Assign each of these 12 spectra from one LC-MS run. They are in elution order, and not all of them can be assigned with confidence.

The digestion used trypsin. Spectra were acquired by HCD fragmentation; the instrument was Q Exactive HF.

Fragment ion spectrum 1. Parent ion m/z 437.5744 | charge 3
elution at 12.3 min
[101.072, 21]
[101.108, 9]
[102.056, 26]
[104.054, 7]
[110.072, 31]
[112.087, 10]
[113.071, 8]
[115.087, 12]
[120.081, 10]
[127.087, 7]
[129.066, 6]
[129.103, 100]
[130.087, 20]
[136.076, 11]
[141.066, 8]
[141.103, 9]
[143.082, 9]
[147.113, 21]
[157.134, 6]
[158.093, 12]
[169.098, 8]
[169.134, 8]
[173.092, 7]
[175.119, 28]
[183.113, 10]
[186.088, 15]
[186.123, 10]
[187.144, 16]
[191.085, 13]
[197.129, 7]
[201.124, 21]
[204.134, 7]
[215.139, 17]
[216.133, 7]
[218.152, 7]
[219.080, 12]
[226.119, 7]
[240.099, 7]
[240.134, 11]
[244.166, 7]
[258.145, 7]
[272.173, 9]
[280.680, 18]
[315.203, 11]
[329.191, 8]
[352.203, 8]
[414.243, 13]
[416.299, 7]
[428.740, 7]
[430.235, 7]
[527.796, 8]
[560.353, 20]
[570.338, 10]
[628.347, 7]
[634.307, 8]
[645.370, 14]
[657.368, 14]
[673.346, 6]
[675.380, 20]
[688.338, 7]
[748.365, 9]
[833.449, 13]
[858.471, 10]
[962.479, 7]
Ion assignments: 147.113 (y1), 218.152 (y2), 315.203 (y3), 673.346 (y6), 858.471 (y7), 527.796 (y9²⁺), 352.203 (y9³⁺), 186.088 (b2), 129.103 (y1-H2O), 130.087 (y1-NH3), 201.124 (y2-NH3), 240.099 (b3-NH3), 158.093 (a2), 101.072 (immonium Q), 101.108 (immonium K), 102.056 (immonium E)
Interpretation: NAAPVK[Carbamidomethyl]TQEPAK
Assignment confidence: 0.70
Close rivals: none found

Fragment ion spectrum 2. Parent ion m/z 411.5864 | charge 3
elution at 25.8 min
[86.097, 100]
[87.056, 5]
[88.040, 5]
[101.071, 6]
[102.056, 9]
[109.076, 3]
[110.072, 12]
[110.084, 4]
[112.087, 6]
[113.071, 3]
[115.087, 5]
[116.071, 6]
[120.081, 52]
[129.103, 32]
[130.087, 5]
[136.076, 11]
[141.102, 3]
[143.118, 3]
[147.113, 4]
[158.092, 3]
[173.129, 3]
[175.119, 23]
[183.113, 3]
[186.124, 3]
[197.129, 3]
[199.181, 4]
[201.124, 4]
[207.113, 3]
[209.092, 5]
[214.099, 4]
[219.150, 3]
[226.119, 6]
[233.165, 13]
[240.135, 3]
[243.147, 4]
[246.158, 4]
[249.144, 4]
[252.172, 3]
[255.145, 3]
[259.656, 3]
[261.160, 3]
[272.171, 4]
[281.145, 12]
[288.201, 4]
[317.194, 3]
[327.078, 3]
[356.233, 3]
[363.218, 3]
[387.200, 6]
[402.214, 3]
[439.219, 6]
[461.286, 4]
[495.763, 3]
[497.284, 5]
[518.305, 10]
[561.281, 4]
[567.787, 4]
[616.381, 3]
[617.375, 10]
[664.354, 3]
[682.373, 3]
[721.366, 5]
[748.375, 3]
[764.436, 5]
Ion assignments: 175.119 (y1), 461.286 (y3), 518.305 (y4), 259.656 (y4²⁺), 617.375 (y5), 764.436 (y6), 243.147 (b2), 356.233 (b3), 616.381 (b5), 158.092 (y1-NH3), 226.119 (b2-NH3), 113.071 (b2-H2O²⁺), 87.056 (a1), 233.165 (internal LF-CO), 261.160 (internal LF), 86.097 (immonium L/I), 112.087 (immonium R-NH3), 120.081 (immonium F)
Interpretation: NKILFVGTK[Carbamidomethyl]R
Assignment confidence: 0.70
Close rivals: none found

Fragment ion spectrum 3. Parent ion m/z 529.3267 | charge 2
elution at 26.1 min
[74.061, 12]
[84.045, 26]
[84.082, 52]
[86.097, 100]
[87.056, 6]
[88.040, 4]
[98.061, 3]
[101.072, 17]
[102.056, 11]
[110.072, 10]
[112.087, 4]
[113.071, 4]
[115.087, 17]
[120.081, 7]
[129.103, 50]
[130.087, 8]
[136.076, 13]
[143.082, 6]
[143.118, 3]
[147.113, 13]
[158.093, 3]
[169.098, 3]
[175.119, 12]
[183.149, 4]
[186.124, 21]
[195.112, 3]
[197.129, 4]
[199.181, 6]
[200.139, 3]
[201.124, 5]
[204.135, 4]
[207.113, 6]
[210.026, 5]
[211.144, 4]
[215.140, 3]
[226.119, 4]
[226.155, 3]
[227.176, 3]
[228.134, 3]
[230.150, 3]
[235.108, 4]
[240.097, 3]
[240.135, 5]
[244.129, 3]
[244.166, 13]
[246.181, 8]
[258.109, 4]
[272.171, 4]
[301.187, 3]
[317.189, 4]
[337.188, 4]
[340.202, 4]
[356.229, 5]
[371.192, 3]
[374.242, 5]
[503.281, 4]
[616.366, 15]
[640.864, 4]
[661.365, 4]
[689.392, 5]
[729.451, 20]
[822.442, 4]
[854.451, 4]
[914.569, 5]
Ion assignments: 147.113 (y1), 246.181 (y2), 374.242 (y3), 503.281 (y4), 616.366 (y5), 729.451 (y6), 914.569 (y8), 143.082 (b2), 129.103 (y1-H2O), 130.087 (y1-NH3), 356.229 (y3-H2O), 115.087 (a2), 371.192 (internal LEQ), 84.045 (immonium E-H2O), 84.082 (immonium K-NH3), 86.097 (immonium L/I), 101.072 (immonium Q), 102.056 (immonium E)
Interpretation: AAGKLLEQVK as its M+1 isotope
Assignment confidence: 0.99
Close rivals: none found
Modifications: none
Bond coverage: 7 of 9

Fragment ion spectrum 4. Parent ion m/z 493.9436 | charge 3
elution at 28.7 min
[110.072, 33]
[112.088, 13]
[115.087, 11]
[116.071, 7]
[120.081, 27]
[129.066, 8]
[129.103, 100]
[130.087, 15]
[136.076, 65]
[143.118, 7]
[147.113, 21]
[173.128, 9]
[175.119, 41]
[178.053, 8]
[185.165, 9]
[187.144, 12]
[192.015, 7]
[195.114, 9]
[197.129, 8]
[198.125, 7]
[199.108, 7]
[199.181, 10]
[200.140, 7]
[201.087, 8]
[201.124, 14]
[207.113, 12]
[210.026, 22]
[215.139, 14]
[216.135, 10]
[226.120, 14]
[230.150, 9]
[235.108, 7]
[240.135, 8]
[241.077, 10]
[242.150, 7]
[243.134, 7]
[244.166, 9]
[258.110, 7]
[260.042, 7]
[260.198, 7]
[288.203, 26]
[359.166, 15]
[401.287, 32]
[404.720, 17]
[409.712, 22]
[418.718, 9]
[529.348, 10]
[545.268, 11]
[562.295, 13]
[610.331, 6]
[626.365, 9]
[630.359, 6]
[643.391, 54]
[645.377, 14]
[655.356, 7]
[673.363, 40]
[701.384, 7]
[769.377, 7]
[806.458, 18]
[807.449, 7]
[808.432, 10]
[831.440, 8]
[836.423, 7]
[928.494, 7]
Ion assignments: 175.119 (y1), 288.203 (y2), 401.287 (y3), 529.348 (y4), 643.391 (y5), 806.458 (y6), 359.166 (b3), 545.268 (b5), 673.363 (b6), 836.423 (b7), 418.718 (b7²⁺), 626.365 (y5-NH3), 630.359 (y10-NH3²⁺), 655.356 (b6-H2O), 409.712 (b7-H2O²⁺), 808.432 (a7), 112.088 (immonium R-NH3), 136.076 (immonium Y)
Interpretation: SDRVSKYNQLLR as its M+1 isotope
Assignment confidence: 0.99
Close rivals: none found
Modifications: none
Bond coverage: 8 of 11

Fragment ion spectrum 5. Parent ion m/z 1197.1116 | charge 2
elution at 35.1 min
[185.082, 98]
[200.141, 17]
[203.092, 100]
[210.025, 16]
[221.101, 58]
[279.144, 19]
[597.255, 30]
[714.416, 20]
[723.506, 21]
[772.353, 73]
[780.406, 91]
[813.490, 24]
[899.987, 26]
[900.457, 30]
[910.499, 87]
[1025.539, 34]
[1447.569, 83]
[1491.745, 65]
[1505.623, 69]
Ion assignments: 772.353 (y8), 900.457 (y9), 200.141 (b2), 714.416 (b7), 813.490 (b8)
Interpretation: AKVTDKAVSYEEAVKPAEAAQAD as its M+2 isotope
Assignment confidence: 0.60
Close rivals: none found

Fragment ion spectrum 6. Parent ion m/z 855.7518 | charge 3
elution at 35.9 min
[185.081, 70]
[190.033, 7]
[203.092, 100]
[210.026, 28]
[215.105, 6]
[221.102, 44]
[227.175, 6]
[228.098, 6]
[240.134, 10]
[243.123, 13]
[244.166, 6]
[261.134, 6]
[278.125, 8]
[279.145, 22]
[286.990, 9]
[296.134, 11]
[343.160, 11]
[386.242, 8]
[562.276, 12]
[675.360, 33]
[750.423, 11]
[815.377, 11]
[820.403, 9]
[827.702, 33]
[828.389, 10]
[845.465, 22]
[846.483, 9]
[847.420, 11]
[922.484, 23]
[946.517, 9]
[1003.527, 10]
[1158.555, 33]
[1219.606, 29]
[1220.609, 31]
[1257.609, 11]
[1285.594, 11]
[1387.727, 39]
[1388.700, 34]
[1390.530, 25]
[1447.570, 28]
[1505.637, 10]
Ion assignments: 562.276 (y6), 675.360 (y7), 845.465 (y9), 946.517 (y10), 1003.527 (y11), 1219.606 (y13), 1387.727 (y15), 296.134 (b3), 278.125 (b3-H2O), 1158.555 (b11-H2O), 386.242 (internal ASKV), 1220.609 (y13 iso1)
Interpretation: SAHGASKVYM[Oxidation]QPASEGTGIIAGGAMR as its M+2 isotope
Assignment confidence: 0.85
Close rivals: none found
Modifications: oxidation on M10
Bond coverage: 8 of 25

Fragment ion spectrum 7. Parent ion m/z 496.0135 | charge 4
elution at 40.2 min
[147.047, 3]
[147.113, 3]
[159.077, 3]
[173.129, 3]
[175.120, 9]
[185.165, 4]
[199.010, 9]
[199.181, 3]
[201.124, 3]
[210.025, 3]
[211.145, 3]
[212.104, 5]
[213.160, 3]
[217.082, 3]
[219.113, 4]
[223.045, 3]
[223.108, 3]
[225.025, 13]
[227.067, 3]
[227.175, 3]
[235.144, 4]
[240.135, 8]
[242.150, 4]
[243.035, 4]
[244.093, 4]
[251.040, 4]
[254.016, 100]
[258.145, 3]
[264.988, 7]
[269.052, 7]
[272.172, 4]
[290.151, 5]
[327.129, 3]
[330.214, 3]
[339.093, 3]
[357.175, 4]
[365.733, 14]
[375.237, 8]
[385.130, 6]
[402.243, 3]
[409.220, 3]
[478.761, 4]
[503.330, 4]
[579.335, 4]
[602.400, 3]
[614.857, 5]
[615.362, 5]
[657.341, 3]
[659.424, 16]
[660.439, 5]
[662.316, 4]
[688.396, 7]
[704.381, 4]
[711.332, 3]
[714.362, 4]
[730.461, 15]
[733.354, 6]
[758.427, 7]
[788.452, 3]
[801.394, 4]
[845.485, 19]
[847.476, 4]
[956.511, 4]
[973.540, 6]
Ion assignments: 175.120 (y1), 375.237 (y3), 503.330 (y4), 602.400 (y5), 659.424 (y6), 330.214 (y6²⁺), 730.461 (y7), 365.733 (y7²⁺), 845.485 (y8), 159.077 (b2), 956.511 (y9-H2O), 478.761 (y9-H2O²⁺), 212.104 (b3-H2O), 327.129 (b4-H2O), 244.093 (internal DAG), 290.151 (internal FAA)
Interpretation: GTADEKFAALEDAGVKTVR as its M+3 isotope
Assignment confidence: 0.90
Close rivals: none found
Modifications: none
Bond coverage: 8 of 18

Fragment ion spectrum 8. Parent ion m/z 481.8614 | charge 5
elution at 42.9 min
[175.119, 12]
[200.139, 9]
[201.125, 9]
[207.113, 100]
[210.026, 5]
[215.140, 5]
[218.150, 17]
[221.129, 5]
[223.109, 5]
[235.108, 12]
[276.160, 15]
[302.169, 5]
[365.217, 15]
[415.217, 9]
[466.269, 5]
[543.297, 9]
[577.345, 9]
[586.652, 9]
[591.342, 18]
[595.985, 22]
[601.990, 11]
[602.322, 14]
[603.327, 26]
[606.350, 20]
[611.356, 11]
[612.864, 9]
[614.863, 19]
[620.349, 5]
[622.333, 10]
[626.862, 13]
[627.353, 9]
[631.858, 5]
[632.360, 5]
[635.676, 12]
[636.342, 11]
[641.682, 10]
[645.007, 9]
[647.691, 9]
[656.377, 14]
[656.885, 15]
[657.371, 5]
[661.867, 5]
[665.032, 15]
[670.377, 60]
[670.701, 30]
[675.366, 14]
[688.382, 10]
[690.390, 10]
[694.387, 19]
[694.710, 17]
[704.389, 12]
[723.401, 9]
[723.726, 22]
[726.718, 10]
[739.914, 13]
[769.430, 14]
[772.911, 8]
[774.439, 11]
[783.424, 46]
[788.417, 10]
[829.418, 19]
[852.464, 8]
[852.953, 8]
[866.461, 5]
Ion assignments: 218.150 (y2), 365.217 (y3), 466.269 (y4), 603.327 (y5), 302.169 (y5²⁺), 829.418 (y7), 415.217 (y7²⁺), 670.701 (y18³⁺), 694.387 (y19³⁺), 235.108 (b2), 723.401 (b14²⁺), 200.139 (y2-H2O), 201.125 (y2-NH3), 207.113 (a2)
Interpretation: AYSAADVVRLRGSVQPEHTFAK as its M+3 isotope
Assignment confidence: 0.90
Close rivals: none found
Modifications: none
Bond coverage: 9 of 21

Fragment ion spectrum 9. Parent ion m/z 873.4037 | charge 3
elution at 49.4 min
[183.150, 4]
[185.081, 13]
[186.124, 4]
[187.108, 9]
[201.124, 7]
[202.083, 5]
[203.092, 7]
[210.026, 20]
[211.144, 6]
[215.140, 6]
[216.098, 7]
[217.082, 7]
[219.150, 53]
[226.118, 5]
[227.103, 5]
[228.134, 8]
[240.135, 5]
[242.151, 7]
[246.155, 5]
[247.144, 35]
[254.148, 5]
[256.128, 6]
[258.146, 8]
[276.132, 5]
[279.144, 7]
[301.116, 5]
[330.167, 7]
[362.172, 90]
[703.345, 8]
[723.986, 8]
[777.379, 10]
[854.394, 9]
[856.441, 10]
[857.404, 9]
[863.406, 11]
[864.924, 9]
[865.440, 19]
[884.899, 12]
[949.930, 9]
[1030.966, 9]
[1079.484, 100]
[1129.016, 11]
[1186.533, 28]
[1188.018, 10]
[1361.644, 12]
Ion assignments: 246.155 (y2), 884.899 (y16²⁺), 1030.966 (y18²⁺), 1079.484 (y19²⁺), 1129.016 (y20²⁺), 1186.533 (y21²⁺), 247.144 (b2), 362.172 (b3), 703.345 (b6-H2O), 219.150 (a2), 217.082 (internal TD), 228.134 (internal AVG)
Interpretation: FVDVPYETDEEREC[Carbamidomethyl]AVGVGGYAR
Assignment confidence: 0.90
Close rivals: none found
Modifications: carbamidomethylation on C14
Bond coverage: 6 of 22

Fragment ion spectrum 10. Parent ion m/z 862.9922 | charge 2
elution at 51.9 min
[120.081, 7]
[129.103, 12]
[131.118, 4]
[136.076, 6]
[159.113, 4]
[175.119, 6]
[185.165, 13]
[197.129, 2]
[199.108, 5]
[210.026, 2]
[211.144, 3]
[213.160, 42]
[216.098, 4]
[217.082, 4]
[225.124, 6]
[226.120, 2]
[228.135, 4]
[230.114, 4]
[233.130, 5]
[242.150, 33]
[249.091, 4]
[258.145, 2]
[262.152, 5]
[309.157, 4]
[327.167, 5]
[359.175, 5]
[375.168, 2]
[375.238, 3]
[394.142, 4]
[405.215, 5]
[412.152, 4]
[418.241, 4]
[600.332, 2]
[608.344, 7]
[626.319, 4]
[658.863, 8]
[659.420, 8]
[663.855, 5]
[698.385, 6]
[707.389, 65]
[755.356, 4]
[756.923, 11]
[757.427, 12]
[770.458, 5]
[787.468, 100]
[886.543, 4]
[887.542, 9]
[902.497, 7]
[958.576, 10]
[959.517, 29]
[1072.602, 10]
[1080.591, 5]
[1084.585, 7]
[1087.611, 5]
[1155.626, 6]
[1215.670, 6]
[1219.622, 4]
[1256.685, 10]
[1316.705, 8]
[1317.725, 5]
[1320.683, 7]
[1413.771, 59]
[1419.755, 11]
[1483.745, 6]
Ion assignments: 175.119 (y1), 418.241 (y4), 659.420 (y6), 958.576 (y9), 1087.611 (y10), 1215.670 (y11), 608.344 (y11²⁺), 658.863 (y12²⁺), 1413.771 (y13), 707.389 (y13²⁺), 756.923 (y14²⁺), 213.160 (b2), 770.458 (y7-H2O), 698.385 (y13-H2O²⁺), 185.165 (a2), 197.129 (internal VP), 199.108 (internal PT), 230.114 (internal TQ), 258.145 (internal Q[Deamidated]K), 309.157 (internal PTQ-H2O), 327.167 (internal PTQ), 626.319 (internal PTQEAV), 757.427 (y14²⁺ iso1)
Interpretation: VLVPTQEAVQ[Deamidated]KLTAAR
Assignment confidence: 0.45
Close rivals: none found

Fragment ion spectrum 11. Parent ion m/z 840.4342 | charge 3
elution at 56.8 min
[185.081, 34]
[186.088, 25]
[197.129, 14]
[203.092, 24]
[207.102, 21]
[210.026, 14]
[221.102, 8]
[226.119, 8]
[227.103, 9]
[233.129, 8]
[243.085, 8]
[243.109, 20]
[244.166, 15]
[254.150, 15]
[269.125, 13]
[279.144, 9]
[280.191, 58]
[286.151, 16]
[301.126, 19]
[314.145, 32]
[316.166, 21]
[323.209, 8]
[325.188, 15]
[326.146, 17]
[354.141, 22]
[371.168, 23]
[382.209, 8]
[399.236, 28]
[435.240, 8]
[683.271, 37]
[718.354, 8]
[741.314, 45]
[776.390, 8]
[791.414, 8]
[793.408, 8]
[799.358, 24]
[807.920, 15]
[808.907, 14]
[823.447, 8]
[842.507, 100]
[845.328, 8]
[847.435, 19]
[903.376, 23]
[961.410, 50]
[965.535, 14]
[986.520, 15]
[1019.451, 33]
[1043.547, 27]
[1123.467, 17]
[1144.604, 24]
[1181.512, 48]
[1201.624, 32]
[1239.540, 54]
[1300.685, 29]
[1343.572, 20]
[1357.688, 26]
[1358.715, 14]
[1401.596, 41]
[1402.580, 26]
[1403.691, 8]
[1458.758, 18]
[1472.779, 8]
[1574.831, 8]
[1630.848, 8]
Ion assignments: 776.390 (y6), 847.435 (y7), 1043.547 (y9), 1144.604 (y10), 1201.624 (y11), 1300.685 (y12), 1357.688 (y13), 1458.758 (y14), 1630.848 (y16), 186.088 (b3), 314.145 (b5), 286.151 (a5)
Interpretation: AGGAGIPAFFTATGVGTPVAEGK[Carbamidomethyl]ETR
Assignment confidence: 0.20
Close rivals: AGGAGIPAFFTATGVGTPVAE[Carbamidomethyl]GKETR (0.05); AGGAGIPAFFTATGVGTPVAEGKE[Carbamidomethyl]TR (0.05)
The peaks do not settle the modification site.

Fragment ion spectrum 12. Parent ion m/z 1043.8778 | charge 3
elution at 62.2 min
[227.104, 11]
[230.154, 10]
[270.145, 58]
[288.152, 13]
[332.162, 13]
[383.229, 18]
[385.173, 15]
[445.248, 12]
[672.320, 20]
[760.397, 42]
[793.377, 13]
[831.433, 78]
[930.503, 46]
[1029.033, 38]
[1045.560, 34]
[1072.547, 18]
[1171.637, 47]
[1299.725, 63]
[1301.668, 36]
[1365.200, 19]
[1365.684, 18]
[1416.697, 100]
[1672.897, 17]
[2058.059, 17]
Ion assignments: 760.397 (y7), 831.433 (y8), 930.503 (y9), 1171.637 (y11), 1299.725 (y12), 1672.897 (y15), 1029.033 (y19²⁺), 288.152 (b3), 1072.547 (b10), 793.377 (b15²⁺), 270.145 (b3-H2O), 383.229 (b4-H2O), 385.173 (internal PSAE)
Interpretation: LSSIKEEEGVPSAEEMIKQLVAGQEAVTR as its M+1 isotope
Assignment confidence: 0.90
Close rivals: none found
Modifications: none
Bond coverage: 9 of 28